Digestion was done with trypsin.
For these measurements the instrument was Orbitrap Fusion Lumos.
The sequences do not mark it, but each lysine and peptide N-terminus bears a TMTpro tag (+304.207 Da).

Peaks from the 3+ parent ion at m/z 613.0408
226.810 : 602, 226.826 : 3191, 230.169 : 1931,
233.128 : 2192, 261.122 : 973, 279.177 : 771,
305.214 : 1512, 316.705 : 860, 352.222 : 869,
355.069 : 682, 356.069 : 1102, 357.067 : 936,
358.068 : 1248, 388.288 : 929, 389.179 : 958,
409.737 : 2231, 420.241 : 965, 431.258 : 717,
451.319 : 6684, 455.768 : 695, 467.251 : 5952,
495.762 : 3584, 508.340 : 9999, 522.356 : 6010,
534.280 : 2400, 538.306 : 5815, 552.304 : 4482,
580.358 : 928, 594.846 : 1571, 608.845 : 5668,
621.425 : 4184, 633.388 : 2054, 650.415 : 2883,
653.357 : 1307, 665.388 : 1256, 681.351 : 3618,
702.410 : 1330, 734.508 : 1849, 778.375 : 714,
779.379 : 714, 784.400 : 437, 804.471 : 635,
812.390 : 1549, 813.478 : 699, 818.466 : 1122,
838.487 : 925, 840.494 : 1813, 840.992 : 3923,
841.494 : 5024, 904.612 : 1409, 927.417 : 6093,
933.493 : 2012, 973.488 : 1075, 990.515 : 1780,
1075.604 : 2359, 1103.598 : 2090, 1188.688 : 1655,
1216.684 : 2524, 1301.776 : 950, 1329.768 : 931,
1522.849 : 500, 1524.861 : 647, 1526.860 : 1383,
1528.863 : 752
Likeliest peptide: RLEDDGILIGK, 50%; alternatively RLEDDGILLGK, 50%
These differ only by I and L, which have the same mass.
Fragment matches, assuming the first:
- 305.214: whole tag
- 352.222: b3^2
- 409.737: b4^2
- 451.319: y1
- 467.251: b5^2
- 495.762: b6^2
- 508.340: y2
- 552.304: b7^2
- 608.845: b8^2
- 621.425: y3
- 665.388: b9^2
- 734.508: y4
- 818.466: b4
- 904.612: y6
- 933.493: b5
- 973.488: b6-NH3
- 990.515: b6
- 1075.604: a7
- 1103.598: b7
- 1188.688: a8
- 1216.684: b8
- 1301.776: a9
- 1329.768: b9
Likely co-fragmented peptide: DNFMDPYQAK, charge 3, m/z 612.99; its peaks: y2 522.356, b2 534.280, y3 650.415, b3 681.351, b4 812.390, y4 813.478, b5 927.417